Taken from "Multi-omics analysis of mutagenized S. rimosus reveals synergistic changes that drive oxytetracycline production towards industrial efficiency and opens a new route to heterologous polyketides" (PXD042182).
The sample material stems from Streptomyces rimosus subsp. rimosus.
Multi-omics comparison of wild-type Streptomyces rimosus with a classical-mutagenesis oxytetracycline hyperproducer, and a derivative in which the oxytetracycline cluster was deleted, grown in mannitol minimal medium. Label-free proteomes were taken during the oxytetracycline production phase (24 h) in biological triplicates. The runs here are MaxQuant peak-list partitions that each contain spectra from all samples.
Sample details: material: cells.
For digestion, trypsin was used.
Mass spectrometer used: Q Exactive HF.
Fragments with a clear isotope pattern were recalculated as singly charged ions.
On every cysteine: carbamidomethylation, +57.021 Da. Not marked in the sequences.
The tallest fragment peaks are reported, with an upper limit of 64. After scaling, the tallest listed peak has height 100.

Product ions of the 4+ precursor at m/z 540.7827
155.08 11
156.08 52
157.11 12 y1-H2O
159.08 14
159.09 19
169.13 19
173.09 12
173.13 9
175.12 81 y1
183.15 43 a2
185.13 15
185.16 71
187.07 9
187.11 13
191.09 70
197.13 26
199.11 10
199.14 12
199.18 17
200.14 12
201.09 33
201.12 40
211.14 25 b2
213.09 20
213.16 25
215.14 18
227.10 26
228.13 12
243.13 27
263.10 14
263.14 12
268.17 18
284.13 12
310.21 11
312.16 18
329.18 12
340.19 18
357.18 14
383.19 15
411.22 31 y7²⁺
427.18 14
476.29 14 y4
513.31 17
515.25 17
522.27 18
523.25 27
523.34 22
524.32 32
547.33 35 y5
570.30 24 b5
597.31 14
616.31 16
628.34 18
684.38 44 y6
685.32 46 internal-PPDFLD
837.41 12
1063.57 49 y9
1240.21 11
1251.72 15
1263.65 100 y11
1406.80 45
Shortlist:
#1 IPPDFLDVAELEHHATSLR, firm, 99%
Mods: none; Elemental formula: C97H150N26O30; Monoisotopic mass: 2159.1011 Da; Cleavages seen: 9 of 18; Species: Streptomyces rimosus; Order not fixed by the main ion series: I1-P2, P3-F5, L6-V8, A9-E10, L11-E12, T16-L18